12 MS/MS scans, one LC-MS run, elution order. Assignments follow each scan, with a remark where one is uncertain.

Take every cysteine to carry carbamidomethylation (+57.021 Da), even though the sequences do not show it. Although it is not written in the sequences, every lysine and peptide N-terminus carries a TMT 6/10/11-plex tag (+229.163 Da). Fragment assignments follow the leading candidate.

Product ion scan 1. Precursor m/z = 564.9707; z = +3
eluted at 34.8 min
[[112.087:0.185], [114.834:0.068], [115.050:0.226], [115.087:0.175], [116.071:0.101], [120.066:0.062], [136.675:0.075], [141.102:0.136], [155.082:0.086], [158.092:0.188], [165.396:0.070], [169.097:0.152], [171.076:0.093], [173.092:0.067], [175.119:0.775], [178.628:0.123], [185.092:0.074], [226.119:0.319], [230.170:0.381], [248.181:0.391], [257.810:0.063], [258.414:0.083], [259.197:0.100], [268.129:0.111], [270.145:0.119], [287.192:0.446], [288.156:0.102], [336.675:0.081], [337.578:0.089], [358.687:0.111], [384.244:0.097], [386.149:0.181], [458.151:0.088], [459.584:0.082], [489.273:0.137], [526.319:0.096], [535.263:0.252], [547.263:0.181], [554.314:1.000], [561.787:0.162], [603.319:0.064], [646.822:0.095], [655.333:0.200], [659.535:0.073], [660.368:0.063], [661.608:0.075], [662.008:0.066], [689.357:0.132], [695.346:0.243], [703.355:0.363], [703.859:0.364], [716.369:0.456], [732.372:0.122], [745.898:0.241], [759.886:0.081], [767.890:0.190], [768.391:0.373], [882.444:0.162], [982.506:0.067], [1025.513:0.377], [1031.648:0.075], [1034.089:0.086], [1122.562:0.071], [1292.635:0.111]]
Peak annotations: [(554.314, "b(4)"), (175.119, "y(1)"), (716.369, "y(7)"), (287.192, "b(1)"), (230.170, "intact tag"), (1025.513, "y(10)-NH3"), (703.859, "y(14)^2"), (703.355, "b(13)^2"), (695.346, "y(14)-NH3^2"), (655.333, "y(13)^2"), (158.092, "y(1)-NH3"), (112.087, "R-NH3 immonium"), (561.787, "y(11)-NH3^2"), (489.273, "b(8)^2"), (1292.635, "y(13)-NH3"), (358.687, "y(7)^2"), (268.129, "internal-PP[Oxidation]G"), (259.197, "a(1)"), (384.244, "b(2)"), (526.319, "a(4)"), (646.822, "y(13)-NH3^2"), (171.076, "internal-P[Oxidation]G"), (155.082, "internal-GP"), (1122.562, "y(11)-NH3"), (603.319, "y(6)")]
Top candidate: GPP[Oxidation]GPP[Oxidation]GRP[Oxidation]GNSGIR (medium)

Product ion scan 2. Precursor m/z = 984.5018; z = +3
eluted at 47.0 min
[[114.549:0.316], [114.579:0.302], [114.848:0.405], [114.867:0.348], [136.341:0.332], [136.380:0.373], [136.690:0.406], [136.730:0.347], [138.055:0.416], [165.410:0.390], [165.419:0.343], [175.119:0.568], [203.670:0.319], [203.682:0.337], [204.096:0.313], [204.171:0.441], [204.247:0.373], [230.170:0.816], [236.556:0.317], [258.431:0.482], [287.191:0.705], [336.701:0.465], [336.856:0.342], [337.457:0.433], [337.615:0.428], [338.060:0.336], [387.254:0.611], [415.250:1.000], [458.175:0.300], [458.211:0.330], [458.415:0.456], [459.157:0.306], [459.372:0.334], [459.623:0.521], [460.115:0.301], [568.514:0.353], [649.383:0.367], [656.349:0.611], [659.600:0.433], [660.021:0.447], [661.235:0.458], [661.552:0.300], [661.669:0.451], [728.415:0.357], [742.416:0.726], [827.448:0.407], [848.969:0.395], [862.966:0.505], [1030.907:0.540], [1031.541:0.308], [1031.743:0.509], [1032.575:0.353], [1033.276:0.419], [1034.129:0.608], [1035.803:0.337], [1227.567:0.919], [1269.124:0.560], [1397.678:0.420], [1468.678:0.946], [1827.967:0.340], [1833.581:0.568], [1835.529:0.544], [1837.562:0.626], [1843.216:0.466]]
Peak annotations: [(415.250, "b(2)"), (1468.678, "y(16)"), (1227.567, "y(13)"), (230.170, "intact tag"), (742.416, "b(11)^2"), (287.191, "b(1)"), (387.254, "a(2)"), (656.349, "b(5)"), (175.119, "y(1)"), (1269.124, "y(25)^2"), (862.966, "b(14)^2"), (827.448, "b(13)^2"), (649.383, "b(9)^2")]
Top candidate: GQP[Oxidation]GAQGVKGEP[Oxidation]GAPGENGTP[Oxidation]GQAGAR (very low); alternatively GQP[Oxidation]GAQGVKGEP[Oxidation]GAP[Oxidation]GENGTPGQAGAR (very low)

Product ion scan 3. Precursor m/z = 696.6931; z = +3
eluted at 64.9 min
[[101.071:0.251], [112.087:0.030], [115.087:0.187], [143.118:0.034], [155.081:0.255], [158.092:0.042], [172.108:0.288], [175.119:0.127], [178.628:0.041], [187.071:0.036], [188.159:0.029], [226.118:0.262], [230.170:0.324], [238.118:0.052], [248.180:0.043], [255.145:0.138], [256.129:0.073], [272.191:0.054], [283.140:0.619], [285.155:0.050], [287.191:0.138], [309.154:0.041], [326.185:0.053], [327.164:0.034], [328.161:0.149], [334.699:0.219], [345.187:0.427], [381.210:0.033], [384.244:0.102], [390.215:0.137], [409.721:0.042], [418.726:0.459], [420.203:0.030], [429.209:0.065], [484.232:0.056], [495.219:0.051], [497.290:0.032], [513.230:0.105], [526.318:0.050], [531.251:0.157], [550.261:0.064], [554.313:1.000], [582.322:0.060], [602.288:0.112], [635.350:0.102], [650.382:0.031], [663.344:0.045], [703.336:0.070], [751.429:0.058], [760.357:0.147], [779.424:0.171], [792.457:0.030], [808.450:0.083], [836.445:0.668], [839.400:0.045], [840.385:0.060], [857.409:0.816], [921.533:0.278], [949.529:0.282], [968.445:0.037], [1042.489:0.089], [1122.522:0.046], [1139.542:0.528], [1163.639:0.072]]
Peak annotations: [(554.313, "b(4)"), (857.409, "y(9)"), (836.445, "b(7)"), (283.140, "internal-GPQ"), (1139.542, "y(12)"), (345.187, "y(3)"), (230.170, "intact tag"), (949.529, "b(8)"), (921.533, "a(8)"), (226.118, "internal-PQ"), (155.081, "internal-GP"), (101.071, "Q immonium"), (779.424, "b(6)"), (531.251, "y(5)"), (328.161, "y(3)-NH3"), (760.357, "y(8)"), (287.191, "b(1)"), (175.119, "y(1)"), (602.288, "y(6)"), (513.230, "y(11)-NH3^2"), (384.244, "b(2)"), (1042.489, "y(11)"), (808.450, "a(7)"), (256.129, "internal-PGT"), (703.336, "y(7)"), (429.209, "y(9)^2"), (550.261, "internal-PP[Oxidation]GPQG"), (840.385, "y(9)-NH3"), (751.429, "a(6)"), (484.232, "y(10)-H2O^2"), (238.118, "internal-PGT-H2O"), (526.318, "a(4)"), (1122.522, "y(12)-NH3"), (839.400, "y(9)-H2O"), (158.092, "y(1)-NH3"), (968.445, "y(10)-NH3"), (187.071, "internal-GE"), (327.164, "internal-PGTA"), (497.290, "b(3)"), (112.087, "R-NH3 immonium"), (420.203, "y(9)-H2O^2")]
Top candidate: GPP[Oxidation]GPQGLPGQPGTAGEP[Oxidation]GR (medium)

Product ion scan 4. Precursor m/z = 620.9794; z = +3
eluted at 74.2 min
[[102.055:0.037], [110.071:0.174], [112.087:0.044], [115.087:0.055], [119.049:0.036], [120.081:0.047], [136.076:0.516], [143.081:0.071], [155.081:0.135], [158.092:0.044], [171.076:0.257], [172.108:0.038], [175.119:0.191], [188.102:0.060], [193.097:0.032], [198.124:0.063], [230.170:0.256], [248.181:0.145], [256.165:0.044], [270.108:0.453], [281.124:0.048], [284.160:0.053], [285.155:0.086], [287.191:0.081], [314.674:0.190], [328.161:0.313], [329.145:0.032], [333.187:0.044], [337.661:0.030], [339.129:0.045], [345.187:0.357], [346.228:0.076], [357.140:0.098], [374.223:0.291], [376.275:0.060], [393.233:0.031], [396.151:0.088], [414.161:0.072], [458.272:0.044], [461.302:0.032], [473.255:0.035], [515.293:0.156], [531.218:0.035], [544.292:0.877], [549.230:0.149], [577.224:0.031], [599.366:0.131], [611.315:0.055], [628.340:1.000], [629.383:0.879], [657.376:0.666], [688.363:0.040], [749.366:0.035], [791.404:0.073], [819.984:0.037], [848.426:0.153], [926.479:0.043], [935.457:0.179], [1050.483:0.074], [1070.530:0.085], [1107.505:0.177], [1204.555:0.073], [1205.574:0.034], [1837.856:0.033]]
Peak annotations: [(628.340, "y(6)"), (629.383, "a(5)"), (544.292, "b(4)"), (657.376, "b(5)"), (136.076, "Y immonium"), (270.108, "internal-PGD"), (345.187, "y(3)"), (328.161, "y(3)-NH3"), (374.223, "b(2)"), (171.076, "internal-P[Oxidation]G"), (230.170, "intact tag"), (175.119, "y(1)"), (314.674, "y(6)^2"), (935.457, "y(9)"), (1107.505, "y(11)"), (515.293, "y(5)"), (848.426, "y(8)"), (155.081, "internal-PG"), (357.140, "internal-PGDS"), (1070.530, "b(10)"), (287.191, "b(1)"), (346.228, "a(2)"), (1050.483, "y(10)"), (791.404, "y(7)"), (1204.555, "y(12)"), (414.161, "internal-PGDSG"), (143.081, "internal-P[Oxidation]G-CO"), (611.315, "y(6)-NH3"), (284.160, "internal-P[Oxidation]GI"), (158.092, "y(1)-NH3"), (458.272, "y(4)"), (112.087, "R-NH3 immonium"), (926.479, "b(8)"), (577.224, "internal-PGDSGY")]
Top candidate: GSP[Oxidation]GIPGDSGYP[Oxidation]GLP[Oxidation]GR (medium)

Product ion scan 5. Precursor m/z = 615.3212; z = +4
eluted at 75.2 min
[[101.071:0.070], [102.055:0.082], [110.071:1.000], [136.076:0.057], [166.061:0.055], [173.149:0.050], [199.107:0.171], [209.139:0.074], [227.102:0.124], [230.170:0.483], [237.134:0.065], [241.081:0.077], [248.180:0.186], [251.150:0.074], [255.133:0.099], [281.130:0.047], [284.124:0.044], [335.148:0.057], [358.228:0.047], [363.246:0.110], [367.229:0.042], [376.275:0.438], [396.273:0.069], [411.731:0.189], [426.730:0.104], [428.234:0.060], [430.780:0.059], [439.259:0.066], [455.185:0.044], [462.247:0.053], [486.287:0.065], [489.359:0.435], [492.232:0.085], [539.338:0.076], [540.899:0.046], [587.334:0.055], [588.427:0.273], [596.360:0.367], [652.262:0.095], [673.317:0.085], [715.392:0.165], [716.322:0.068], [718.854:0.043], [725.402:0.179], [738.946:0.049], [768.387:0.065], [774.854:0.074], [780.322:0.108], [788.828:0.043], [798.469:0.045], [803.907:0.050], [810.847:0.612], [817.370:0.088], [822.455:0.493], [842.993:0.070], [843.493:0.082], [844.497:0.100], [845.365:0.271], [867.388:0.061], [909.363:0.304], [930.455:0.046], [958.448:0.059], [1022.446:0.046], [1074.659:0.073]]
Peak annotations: [(110.071, "H immonium"), (810.847, "b(12)^2"), (230.170, "intact tag"), (376.275, "y(1)"), (489.359, "y(2)"), (588.427, "y(3)"), (715.392, "b(4)"), (363.246, "y(4)^2"), (426.730, "b(5)^2"), (673.317, "b(10)^2"), (102.055, "E immonium"), (209.139, "internal-HV-CO"), (251.150, "internal-IH"), (101.071, "Q immonium"), (768.387, "y(11)^2"), (486.287, "b(2)"), (237.134, "internal-HV"), (867.388, "b(13)^2"), (587.334, "b(3)"), (462.247, "b(6)^2"), (803.907, "y(12)^2"), (358.228, "b(1)"), (718.854, "y(10)^2")]
Top candidate: QQTQHAVEGDCDIHVLK + a sodium ion in place of a proton (+21.982 Da) (site open) (fairly high)

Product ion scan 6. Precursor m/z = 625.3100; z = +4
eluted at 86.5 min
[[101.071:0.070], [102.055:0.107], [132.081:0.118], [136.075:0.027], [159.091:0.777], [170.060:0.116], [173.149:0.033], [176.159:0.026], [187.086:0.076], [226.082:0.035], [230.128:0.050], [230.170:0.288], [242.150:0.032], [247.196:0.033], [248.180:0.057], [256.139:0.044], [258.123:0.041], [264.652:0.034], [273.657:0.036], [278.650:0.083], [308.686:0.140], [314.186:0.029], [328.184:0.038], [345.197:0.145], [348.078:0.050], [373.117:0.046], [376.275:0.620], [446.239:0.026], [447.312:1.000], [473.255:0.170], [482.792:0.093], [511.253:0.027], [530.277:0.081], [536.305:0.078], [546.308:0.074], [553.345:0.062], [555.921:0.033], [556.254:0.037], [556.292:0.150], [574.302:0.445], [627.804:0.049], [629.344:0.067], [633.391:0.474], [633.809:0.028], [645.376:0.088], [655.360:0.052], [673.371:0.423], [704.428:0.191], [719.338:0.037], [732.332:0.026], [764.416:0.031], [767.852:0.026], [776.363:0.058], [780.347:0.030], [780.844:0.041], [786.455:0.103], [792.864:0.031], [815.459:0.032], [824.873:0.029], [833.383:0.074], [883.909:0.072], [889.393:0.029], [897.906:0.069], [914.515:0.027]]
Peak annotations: [(447.312, "y(2)"), (159.091, "W immonium"), (376.275, "y(1)"), (633.391, "y(3)"), (574.302, "b(3)"), (673.371, "b(4)"), (230.170, "intact tag"), (704.428, "y(4)"), (473.255, "b(2)"), (556.292, "b(3)-H2O"), (345.197, "b(1)"), (308.686, "y(3)-NH3^2"), (102.055, "E immonium"), (786.455, "b(5)"), (645.376, "a(4)"), (546.308, "a(3)"), (101.071, "Q immonium"), (655.360, "b(4)-H2O"), (230.128, "internal-AW-CO"), (258.123, "internal-AW"), (242.150, "internal-IQ"), (815.459, "y(5)-H2O"), (792.864, "y(12)^2"), (914.515, "b(6)")]
Top candidate: DQTVIQNTDGNNNEAWAK with a sodium ion in place of a proton (+21.982 Da); the site is not settled (fairly high)

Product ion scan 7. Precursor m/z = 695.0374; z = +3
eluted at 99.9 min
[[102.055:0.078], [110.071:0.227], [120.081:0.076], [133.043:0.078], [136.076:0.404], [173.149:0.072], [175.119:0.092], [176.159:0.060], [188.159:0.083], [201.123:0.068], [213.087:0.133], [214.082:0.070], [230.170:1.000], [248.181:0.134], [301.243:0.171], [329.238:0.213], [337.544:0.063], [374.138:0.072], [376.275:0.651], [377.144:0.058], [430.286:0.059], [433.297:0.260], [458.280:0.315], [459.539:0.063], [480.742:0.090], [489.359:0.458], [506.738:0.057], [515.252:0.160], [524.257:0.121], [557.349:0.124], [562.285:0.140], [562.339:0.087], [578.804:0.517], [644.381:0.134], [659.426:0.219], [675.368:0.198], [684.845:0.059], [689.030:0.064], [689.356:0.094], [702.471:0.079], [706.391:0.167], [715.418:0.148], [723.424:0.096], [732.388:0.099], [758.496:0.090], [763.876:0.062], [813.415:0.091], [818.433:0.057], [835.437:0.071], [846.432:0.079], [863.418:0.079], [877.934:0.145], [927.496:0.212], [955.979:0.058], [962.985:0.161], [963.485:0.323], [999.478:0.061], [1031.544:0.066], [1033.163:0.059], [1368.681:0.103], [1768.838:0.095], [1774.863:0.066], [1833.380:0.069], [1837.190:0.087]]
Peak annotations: none
Top candidate: no confident match

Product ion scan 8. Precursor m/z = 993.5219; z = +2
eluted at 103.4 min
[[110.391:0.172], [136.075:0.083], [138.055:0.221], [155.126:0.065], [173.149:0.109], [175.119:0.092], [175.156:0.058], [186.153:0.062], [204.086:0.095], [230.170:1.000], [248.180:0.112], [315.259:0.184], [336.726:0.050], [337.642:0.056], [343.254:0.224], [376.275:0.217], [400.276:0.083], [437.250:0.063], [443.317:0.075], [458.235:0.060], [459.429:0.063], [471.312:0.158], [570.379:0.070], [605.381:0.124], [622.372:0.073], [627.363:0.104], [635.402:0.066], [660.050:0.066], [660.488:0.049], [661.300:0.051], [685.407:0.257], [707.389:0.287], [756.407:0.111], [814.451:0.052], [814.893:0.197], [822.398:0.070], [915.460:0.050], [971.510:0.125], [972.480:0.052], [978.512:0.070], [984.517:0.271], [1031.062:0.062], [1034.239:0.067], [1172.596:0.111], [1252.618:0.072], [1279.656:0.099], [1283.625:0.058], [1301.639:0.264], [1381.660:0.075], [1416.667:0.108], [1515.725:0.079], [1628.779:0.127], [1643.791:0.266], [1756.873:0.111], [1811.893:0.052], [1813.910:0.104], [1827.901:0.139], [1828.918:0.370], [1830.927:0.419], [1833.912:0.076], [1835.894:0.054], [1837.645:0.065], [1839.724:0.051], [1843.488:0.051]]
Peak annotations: [(230.170, "intact tag"), (984.517, "prec-H2O^2"), (1643.791, "y(13)"), (1301.639, "y(9)"), (685.407, "b(5)"), (343.254, "b(1)"), (376.275, "y(1)"), (315.259, "a(1)"), (471.312, "b(3)"), (605.381, "y(3)"), (1172.596, "y(8)"), (1416.667, "y(10)"), (400.276, "b(2)"), (1515.725, "y(11)"), (443.317, "a(3)"), (1381.660, "b(11)"), (1252.618, "b(10)"), (570.379, "b(4)"), (822.398, "y(13)^2"), (1283.625, "y(9)-H2O"), (972.480, "y(6)"), (814.451, "b(6)")]
Top candidate: LGAVDESLSEETQK + a sodium ion in place of a proton (+21.982 Da) (site open) (fairly high)

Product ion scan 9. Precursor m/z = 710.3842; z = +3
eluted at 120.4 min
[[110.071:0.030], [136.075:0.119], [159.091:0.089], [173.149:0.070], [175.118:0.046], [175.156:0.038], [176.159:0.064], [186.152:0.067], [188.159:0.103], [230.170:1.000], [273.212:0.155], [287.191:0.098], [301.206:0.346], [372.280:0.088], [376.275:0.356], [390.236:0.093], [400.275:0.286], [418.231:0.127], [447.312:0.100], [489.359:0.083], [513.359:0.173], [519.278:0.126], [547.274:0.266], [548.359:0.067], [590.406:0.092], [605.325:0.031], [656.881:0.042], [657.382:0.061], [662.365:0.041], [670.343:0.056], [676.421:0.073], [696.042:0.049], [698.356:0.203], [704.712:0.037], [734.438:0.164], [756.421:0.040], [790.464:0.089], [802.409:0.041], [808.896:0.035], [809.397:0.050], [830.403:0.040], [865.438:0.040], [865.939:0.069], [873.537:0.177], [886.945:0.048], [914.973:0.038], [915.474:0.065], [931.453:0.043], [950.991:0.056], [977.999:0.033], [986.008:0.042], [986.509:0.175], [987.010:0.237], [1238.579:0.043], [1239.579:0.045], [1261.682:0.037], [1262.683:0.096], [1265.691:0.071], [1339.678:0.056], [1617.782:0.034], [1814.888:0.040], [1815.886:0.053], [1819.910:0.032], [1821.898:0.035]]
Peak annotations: [(230.170, "intact tag"), (376.275, "y(1)"), (301.206, "b(1)"), (400.275, "b(2)"), (513.359, "b(3)"), (734.438, "y(4)"), (273.212, "a(1)"), (136.075, "Y immonium"), (447.312, "y(2)"), (790.464, "b(5)"), (159.091, "W immonium"), (372.280, "a(2)"), (676.421, "b(4)"), (865.939, "y(13)^2 iso1"), (548.359, "y(3)"), (915.474, "y(14)^2 iso1"), (1339.678, "y(10)"), (670.343, "y(10)^2"), (809.397, "y(12)^2 iso1"), (865.438, "y(13)^2"), (914.973, "y(14)^2"), (704.712, "prec-NH3^3"), (808.896, "y(12)^2")]
Top candidate: AVIYNPATQADWTAK, carrying a sodium ion in place of a proton (+21.982 Da) at an undetermined site (fairly high)

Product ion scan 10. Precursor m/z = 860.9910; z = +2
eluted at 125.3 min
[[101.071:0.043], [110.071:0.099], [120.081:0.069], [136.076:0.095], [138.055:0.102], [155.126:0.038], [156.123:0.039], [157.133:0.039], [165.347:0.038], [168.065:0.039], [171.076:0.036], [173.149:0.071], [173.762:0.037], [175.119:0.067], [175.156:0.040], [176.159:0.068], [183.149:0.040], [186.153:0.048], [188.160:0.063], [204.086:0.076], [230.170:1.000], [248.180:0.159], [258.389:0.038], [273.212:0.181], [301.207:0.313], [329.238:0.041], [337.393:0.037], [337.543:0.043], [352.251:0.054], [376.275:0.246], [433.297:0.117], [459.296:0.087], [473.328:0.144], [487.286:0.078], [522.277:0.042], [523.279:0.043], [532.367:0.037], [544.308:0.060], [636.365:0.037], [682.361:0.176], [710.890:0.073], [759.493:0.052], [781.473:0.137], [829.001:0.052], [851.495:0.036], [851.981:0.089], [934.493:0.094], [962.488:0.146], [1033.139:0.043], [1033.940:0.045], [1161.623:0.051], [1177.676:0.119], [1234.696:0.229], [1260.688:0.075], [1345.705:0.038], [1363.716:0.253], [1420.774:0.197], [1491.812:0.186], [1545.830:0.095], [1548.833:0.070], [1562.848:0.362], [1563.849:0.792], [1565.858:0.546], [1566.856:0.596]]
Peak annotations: [(230.170, "intact tag"), (301.207, "b(1)"), (376.275, "y(1)"), (1234.696, "y(11)"), (1420.774, "y(12)"), (273.212, "a(1)"), (962.488, "b(7)"), (1177.676, "y(10)"), (433.297, "y(2)"), (934.493, "a(7)"), (851.981, "prec-H2O^2"), (487.286, "b(2)"), (710.890, "y(12)^2"), (544.308, "b(3)"), (759.493, "y(6)"), (1345.705, "b(12)"), (532.367, "y(3)")]
Top candidate: AWGPGLEGGIVGK plus a sodium ion in place of a proton (+21.982 Da), site not determined (fairly high)

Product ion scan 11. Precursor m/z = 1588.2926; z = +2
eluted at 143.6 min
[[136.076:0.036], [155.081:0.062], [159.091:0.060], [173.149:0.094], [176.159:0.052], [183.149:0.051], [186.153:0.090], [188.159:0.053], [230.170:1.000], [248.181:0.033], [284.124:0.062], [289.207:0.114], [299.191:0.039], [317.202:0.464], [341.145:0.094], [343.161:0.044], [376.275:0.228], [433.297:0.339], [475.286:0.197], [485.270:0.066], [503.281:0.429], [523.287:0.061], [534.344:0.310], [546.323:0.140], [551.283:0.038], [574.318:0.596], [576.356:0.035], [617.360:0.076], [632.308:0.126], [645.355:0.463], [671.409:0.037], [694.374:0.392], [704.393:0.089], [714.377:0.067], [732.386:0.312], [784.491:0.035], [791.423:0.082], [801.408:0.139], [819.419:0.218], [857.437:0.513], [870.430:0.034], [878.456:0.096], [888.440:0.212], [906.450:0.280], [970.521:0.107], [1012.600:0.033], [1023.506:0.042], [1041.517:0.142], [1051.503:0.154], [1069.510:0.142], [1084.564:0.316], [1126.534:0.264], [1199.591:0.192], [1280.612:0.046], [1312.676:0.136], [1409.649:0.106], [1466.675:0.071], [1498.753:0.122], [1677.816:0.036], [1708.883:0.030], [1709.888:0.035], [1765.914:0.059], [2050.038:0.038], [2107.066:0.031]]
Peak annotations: [(230.170, "intact tag"), (574.318, "b(3)"), (857.437, "y(5)"), (317.202, "b(1)"), (645.355, "b(4)"), (503.281, "b(2)"), (694.374, "y(4)"), (433.297, "y(2)"), (1084.564, "y(7)"), (732.386, "b(5)"), (534.344, "y(3)"), (906.450, "b(7)"), (1126.534, "b(9)"), (376.275, "y(1)"), (819.419, "b(6)"), (888.440, "b(7)-H2O"), (475.286, "a(2)"), (1199.591, "y(8)"), (1051.503, "b(8)-H2O"), (1041.517, "a(8)"), (1069.510, "b(8)"), (546.323, "a(3)"), (801.408, "b(6)-H2O"), (1312.676, "y(9)"), (1498.753, "y(10)"), (289.207, "a(1)"), (970.521, "y(6)"), (1409.649, "b(12)"), (878.456, "a(7)"), (341.145, "internal-GPGE"), (704.393, "a(5)"), (791.423, "a(6)"), (617.360, "a(4)"), (1466.675, "b(13)"), (714.377, "b(5)-H2O"), (485.270, "b(2)-H2O"), (284.124, "internal-PGE"), (155.081, "internal-GP"), (159.091, "W immonium"), (1765.914, "y(13)"), (1280.612, "b(11)"), (343.161, "internal-LDN"), (551.283, "internal-PGEGPI"), (136.076, "Y immonium"), (1709.888, "y(12) iso1"), (1708.883, "y(12)")]
Top candidate: SWAASSSYGPGEGPIWLDNIYCTGK selected as M+1 (fairly high)

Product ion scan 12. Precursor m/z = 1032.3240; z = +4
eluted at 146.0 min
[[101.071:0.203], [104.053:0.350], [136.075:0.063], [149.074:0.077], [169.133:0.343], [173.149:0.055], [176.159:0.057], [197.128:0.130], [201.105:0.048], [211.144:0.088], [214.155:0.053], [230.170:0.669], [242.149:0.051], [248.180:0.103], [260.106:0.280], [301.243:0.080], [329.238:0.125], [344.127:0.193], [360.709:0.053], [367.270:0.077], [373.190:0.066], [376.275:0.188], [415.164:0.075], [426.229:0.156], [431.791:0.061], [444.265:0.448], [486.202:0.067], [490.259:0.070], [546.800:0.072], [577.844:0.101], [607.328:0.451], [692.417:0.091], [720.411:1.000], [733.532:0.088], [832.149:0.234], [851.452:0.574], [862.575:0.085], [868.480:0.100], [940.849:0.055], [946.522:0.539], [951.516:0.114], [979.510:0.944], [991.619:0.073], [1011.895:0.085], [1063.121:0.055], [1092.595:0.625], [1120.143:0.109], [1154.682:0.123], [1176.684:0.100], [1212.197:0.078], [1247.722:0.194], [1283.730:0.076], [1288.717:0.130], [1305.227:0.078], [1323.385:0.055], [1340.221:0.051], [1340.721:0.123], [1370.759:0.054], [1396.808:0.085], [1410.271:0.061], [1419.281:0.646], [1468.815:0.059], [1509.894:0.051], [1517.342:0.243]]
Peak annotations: [(720.411, "b(4)"), (979.510, "b(6)"), (230.170, "intact tag"), (1419.281, "y(18)^2"), (1092.595, "b(7)"), (851.452, "b(5)"), (946.522, "y(18)^3"), (607.328, "b(3)"), (444.265, "b(2)"), (104.053, "M immonium"), (169.133, "internal-PV-CO"), (260.106, "internal-MQ"), (1517.342, "y(20)^2"), (832.149, "y(15)^3"), (101.071, "Q immonium"), (1247.722, "y(15)^2"), (344.127, "internal-PMD"), (376.275, "y(1)"), (1288.717, "b(9)"), (197.128, "internal-PV"), (329.238, "b(1)"), (1154.682, "y(5)"), (951.516, "a(6)"), (1120.143, "y(12)^2"), (577.844, "y(5)^2"), (1176.684, "y(13)^2"), (692.417, "a(4)"), (211.144, "internal-LP"), (733.532, "y(2)"), (1011.895, "y(20)^3"), (862.575, "y(3)"), (1396.808, "y(7)"), (301.243, "a(1)"), (1212.197, "y(14)^2"), (1305.227, "y(16)^2"), (367.270, "y(2)^2"), (1283.730, "y(6)"), (415.164, "internal-PMDA"), (991.619, "y(4)"), (486.202, "internal-PMDAA"), (373.190, "internal-IMQ"), (136.075, "Y immonium"), (431.791, "y(3)^2"), (1410.271, "y(18)-H2O^2"), (1468.815, "y(19)^2"), (1063.121, "y(11)^2"), (1370.759, "y(17)^2"), (214.155, "internal-QL-CO"), (1509.894, "y(8)"), (242.149, "internal-QL")]
Top candidate: VDYIMQLPVPMDAALNKEELLEYEEKK selected as M+1 (high)

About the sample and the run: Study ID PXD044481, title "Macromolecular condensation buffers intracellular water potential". Biological source: Mus musculus. Experimental condition: material: primary lung fibroblasts; tmt channels: control, hypoosmotic, hyperosmotic, low temperature, high temperature (duplicates) mixed in one run. The digesting enzyme was trypsin. These are HCD spectra acquired on Q Exactive.